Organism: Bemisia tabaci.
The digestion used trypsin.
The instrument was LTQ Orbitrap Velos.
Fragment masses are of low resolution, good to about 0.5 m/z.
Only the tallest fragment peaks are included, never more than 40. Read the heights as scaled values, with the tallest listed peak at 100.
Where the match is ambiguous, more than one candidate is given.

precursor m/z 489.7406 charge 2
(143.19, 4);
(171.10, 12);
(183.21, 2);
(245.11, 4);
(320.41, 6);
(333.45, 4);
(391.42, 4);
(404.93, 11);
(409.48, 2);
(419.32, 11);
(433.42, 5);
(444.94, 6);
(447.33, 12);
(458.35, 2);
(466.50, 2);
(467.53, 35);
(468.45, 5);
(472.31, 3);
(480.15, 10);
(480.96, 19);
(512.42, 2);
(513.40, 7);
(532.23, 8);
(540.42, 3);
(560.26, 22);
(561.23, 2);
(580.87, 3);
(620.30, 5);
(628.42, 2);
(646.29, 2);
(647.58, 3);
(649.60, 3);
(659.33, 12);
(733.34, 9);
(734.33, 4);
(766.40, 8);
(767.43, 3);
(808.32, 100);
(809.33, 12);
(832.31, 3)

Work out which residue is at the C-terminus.
Lysine [K].

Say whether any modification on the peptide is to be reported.
Yes. Present: methylthio (MMTS) blocking on C3.

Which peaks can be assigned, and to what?
143.19  a2
171.10  b2
404.93  y7^2+
419.32  b4
447.33  y4
480.96  prec-H2O^2+
532.23  b5
560.26  y5
561.23  y5 iso1
628.42  b6-H2O
646.29  b6
659.33  y6
808.32  y7
809.33  y7 iso1
832.31  b8

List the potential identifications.
  AVC[Methylthio]VLNGEK (confidence 0.99)